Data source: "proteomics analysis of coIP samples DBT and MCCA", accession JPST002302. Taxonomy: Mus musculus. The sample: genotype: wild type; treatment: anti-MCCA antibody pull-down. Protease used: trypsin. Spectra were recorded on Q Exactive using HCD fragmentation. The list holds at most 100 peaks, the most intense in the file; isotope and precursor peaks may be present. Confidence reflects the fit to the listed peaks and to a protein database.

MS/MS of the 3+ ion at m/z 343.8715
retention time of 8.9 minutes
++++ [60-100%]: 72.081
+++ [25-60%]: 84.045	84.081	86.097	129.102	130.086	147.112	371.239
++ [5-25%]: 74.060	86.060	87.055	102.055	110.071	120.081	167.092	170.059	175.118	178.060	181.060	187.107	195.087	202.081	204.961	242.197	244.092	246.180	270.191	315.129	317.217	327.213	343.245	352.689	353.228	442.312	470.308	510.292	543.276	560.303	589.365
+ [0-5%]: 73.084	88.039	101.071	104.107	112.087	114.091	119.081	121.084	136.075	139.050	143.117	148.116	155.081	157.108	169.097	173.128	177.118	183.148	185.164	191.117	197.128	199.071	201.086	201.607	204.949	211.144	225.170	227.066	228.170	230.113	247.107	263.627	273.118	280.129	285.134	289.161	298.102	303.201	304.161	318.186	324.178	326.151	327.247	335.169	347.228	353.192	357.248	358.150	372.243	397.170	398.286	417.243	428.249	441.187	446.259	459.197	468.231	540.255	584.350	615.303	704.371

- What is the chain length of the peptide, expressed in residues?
  9 residues.

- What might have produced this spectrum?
  RLTVNEAVK [confident, 99%]

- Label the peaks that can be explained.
  - Imm-V, 72.08
- Imm-V+i, 73.08
- y1²⁺, 74.06
- Imm-E-H2O, 84.05
- Imm-K-NH3, 84.08
- Imm-L/I, 86.10
- Imm-N, 87.06
- Imm-E, 102.06
- Imm-R-NH3, 112.09
- y1-H2O, 129.10
- y1-NH3, 130.09
- y1, 147.11
- y1+i, 148.12
- b3-H2O²⁺, 177.12
- internal EA, 201.09
- y2-H2O, 228.17
- a2, 242.20
- internal NE, 244.09
- y2, 246.18
- b2, 270.19
- internal NEA, 315.13
- y3, 317.22
- b3-H2O, 353.23
- b3, 371.24
- b3+i, 372.24
- y4-H2O, 428.25
- a4, 442.31
- y4, 446.26
- b4, 470.31
- y5-NH3, 543.28
- y5, 560.30
- b5, 584.35

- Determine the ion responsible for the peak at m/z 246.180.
  m/z 246.180 is labelled y2, which refers to the last 2 residues (VK), charge 1+.

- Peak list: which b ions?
  b2, b3, b4 and b5.

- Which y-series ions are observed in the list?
  y1, y2, y3, y4 and y5.